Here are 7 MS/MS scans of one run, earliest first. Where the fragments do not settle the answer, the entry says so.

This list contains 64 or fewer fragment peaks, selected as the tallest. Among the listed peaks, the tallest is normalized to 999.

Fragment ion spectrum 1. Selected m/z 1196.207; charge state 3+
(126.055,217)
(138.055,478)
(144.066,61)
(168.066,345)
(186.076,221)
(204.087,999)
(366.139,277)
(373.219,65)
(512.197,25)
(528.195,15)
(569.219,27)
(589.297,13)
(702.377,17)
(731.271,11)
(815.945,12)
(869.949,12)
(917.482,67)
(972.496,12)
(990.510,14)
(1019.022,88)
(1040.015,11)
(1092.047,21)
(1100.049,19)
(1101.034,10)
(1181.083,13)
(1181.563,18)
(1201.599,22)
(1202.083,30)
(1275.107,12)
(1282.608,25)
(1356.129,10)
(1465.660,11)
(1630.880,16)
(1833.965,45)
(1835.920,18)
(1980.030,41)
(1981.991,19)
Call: GKANSTGTLVITDPTR carrying about 1956 Da of N-glycan of unsettled composition
Conf.: 0.90
Peaks accounted for: 373.22: y3, 589.30: y5, 702.38: y6, 138.06: HexNAc fragment, 144.07: HexNAc fragment, 168.07: HexNAc-2H2O, 186.08: HexNAc-H2O, 204.09: HexNAc, 366.14: HexHexNAc, 512.20: HexHexNAcFuc, 528.20: Hex2HexNAc, 815.95: Y0(2+), 917.48: Y1(2+), 990.51: Y1+Fuc(2+), 1019.02: Y2(2+), 1092.05: Y2+Fuc(2+), 1100.05: Y3(2+), 1181.08: Y4(2+), 1630.88: Y0, 1833.97: Y1, 1980.03: Y1+Fuc

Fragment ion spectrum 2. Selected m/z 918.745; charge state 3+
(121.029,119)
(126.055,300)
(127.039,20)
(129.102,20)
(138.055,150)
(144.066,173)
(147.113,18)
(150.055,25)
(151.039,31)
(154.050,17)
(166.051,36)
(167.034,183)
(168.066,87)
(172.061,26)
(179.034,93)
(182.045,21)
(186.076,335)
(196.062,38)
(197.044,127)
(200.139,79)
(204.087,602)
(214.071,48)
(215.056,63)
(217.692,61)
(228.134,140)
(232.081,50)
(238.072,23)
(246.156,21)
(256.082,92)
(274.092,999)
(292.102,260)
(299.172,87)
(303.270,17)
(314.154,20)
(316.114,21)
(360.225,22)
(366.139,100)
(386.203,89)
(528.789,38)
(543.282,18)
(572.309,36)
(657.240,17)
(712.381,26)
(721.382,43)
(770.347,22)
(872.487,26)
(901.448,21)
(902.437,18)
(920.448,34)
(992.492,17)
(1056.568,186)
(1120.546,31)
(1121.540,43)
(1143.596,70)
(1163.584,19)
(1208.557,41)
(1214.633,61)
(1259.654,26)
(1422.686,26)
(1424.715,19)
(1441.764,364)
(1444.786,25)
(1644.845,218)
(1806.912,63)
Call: no reliable match

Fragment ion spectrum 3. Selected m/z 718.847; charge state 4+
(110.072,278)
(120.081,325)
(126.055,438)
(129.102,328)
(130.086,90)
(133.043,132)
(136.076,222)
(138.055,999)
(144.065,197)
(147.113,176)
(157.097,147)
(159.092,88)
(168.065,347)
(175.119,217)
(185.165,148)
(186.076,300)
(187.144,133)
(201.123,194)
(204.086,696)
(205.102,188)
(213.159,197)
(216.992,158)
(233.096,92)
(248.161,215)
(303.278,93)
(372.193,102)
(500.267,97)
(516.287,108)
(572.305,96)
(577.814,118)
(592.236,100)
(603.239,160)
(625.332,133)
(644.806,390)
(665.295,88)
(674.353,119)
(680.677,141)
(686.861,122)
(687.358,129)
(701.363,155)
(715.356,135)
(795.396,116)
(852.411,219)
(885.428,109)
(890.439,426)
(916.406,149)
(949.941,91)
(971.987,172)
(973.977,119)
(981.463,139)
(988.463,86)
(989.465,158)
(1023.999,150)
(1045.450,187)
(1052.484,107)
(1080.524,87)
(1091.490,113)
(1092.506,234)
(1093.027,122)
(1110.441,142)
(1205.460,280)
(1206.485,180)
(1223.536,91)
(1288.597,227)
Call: DLSGIHTADAVTSLPAMHHSQPMPR with O-linked sugar of composition HexNAc1 (+203.079 Da); the site is not settled
Conf.: 0.90
Peaks accounted for: 175.12: y1, 500.27: y4, 715.36: y6, 852.41: y7, 989.47: y8, 1288.60: y11, 644.81: y11(2+), 1024.00: y19(2+), 1092.51: y20(2+), 795.40: b8, 981.46: b10, 1080.52: b11, 201.12: a2, 138.06: HexNAc fragment, 144.07: HexNAc fragment, 168.07: HexNAc-2H2O, 186.08: HexNAc-H2O, 204.09: HexNAc, 890.44: Y0(3+), 110.07: imm(H)

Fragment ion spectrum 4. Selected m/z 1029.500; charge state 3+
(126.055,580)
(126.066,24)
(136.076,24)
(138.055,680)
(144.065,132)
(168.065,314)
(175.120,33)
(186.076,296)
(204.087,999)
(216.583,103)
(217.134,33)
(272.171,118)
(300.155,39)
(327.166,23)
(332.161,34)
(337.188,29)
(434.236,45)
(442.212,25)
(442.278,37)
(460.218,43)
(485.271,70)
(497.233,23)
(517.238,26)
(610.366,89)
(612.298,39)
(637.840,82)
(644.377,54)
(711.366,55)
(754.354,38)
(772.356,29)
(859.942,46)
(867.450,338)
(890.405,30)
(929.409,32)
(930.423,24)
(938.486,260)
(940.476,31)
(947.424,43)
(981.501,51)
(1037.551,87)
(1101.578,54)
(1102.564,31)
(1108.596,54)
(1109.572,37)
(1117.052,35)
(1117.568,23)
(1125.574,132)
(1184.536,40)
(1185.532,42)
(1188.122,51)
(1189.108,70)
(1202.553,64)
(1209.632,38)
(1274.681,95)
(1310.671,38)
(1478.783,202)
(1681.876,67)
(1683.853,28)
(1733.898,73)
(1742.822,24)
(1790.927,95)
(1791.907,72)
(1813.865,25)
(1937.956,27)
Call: not identified

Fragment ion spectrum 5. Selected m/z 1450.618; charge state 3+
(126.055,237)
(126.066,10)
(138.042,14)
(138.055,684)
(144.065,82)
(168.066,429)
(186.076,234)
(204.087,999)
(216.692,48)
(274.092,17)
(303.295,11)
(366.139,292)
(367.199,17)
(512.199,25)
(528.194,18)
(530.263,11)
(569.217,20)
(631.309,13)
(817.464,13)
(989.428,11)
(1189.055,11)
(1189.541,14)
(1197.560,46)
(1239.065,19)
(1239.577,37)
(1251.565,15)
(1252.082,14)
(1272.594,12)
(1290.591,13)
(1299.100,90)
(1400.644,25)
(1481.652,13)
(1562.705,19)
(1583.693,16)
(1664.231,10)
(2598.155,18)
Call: FKLEWLGNC[Carbamidomethyl]SGLNDETYGYK plus an N-glycan near 1956 Da; its composition is open
Conf.: 0.90
Peaks accounted for: 367.20: y3, 530.26: y4, 631.31: y5, 989.43: y8, 817.46: b6, 138.06: HexNAc fragment, 144.07: HexNAc fragment, 168.07: HexNAc-2H2O, 186.08: HexNAc-H2O, 204.09: HexNAc, 366.14: HexHexNAc, 512.20: HexHexNAcFuc, 528.19: Hex2HexNAc, 1197.56: Y0(2+), 1299.10: Y1(2+), 1400.64: Y2(2+), 1562.71: Y4(2+)

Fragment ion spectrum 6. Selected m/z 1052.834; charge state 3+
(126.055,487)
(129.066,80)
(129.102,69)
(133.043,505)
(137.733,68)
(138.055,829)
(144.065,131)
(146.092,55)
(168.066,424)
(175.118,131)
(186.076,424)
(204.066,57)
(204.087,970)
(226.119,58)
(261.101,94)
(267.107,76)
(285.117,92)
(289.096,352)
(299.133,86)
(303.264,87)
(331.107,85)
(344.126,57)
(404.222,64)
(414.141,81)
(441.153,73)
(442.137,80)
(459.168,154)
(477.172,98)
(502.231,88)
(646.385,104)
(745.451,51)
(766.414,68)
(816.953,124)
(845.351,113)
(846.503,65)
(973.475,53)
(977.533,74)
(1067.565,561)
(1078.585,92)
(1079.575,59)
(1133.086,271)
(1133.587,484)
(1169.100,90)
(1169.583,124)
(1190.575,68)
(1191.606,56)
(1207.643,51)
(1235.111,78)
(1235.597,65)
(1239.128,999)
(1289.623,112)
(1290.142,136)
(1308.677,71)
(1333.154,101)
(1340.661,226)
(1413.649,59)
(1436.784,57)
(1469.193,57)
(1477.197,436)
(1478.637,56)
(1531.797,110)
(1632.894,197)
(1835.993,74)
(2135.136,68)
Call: GAC[Carbamidomethyl]STPDMPQFEPVKTETMTVSSLAIR, carrying O-linked sugar of composition HexNAc1 (+203.079 Da) at an undetermined site
Conf.: 0.90
Peaks accounted for: 175.12: y1, 646.39: y6, 745.45: y7, 846.50: y8, 977.53: y9, 1078.59: y10, 1207.64: y11, 1308.68: y12, 1436.78: y13, 1632.89: y15, 816.95: y15(2+), 1067.57: y19(2+), 1133.09: y20(2+), 1190.58: y21(2+), 1239.13: y22(2+), 1289.62: y23(2+), 1333.15: y24(2+), 129.07: b2, 289.10: b3, 477.17: b5, 459.17: b5-H2O, 261.10: a3, 138.06: HexNAc fragment, 144.07: HexNAc fragment, 168.07: HexNAc-2H2O, 186.08: HexNAc-H2O, 204.09: HexNAc, 1477.20: Y0(2+), 226.12: internal-PQ, 344.13: internal-PDM, 502.23: internal-PQFE, 133.04: imm(C(cam)), 1133.59: y20(2+) isotope

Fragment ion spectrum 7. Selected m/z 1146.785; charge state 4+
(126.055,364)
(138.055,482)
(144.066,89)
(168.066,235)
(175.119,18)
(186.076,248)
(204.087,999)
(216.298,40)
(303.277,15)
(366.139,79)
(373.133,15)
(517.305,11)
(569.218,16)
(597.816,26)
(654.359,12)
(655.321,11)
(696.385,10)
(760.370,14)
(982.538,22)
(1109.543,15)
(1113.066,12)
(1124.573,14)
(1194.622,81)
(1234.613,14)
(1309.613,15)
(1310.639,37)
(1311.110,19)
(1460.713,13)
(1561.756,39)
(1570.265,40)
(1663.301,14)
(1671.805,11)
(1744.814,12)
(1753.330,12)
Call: QEDLSVGSVLLTVNATDPDSLQHQTIR, glycosylated (about 1648 Da of glycan, composition uncertain)
Conf.: 0.90
Peaks accounted for: 175.12: y1, 517.31: y4, 654.36: y5, 982.54: y8, 1194.62: y10, 597.82: y10(2+), 655.32: y11(2+), 373.13: b3, 1124.57: b11-NH3, 138.06: HexNAc fragment, 144.07: HexNAc fragment, 168.07: HexNAc-2H2O, 186.08: HexNAc-H2O, 204.09: HexNAc, 366.14: HexHexNAc, 1570.27: Y1(2+), 1671.81: Y2(2+)

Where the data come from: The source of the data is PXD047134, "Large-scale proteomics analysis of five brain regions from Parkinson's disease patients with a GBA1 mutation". Species: Homo sapiens. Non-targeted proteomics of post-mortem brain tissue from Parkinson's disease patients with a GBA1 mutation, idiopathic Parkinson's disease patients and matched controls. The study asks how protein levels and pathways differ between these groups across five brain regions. Tissue lysed in 5% SDS, S-Trap digestion with trypsin, nanoUPLC C18 (T3 HSS) 150 min gradient, Q Exactive HFX, data-dependent acquisition Top20. Recorded for this sample: material: brain tissue; clinical group: idiopathic Parkinson's disease. Digested with trypsin. Peptides were fragmented with HCD.